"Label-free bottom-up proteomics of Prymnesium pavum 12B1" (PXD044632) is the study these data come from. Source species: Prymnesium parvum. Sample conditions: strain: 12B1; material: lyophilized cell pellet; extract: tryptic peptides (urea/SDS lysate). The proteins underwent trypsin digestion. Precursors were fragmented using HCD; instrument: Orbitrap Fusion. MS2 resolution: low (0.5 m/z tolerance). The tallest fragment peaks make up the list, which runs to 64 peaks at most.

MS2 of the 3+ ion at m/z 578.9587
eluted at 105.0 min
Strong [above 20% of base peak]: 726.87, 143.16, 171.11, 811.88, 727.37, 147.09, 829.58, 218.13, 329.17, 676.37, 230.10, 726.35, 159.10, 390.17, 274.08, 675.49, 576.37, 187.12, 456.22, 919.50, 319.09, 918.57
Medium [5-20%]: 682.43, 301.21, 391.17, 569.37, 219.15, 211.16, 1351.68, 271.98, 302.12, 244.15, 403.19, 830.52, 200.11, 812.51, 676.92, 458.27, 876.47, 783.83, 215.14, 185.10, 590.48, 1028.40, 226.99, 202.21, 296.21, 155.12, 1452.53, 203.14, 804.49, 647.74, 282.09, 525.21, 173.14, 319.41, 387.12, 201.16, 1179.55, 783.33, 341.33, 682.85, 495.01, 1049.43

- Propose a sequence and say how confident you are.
  1. LGITGDEMDKVWATAK (confidence 0.99)

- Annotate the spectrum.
  y1 147.09; y2 218.13; y3 319.09; y4 390.17; y5 576.37; y6 675.49; y8 918.57; y9 1049.43; y9^2 525.21; y11^2 647.74; y13^2 726.35; y14^2 783.33; y15^2 811.88; b2 171.11; y2-H2O 200.11; a2 143.16; imm(W) 159.10

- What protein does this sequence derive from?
  Nucleoside-diphosphate kinase (AB1Y20_013853, A0AB34IGK2), residues 340 to 355.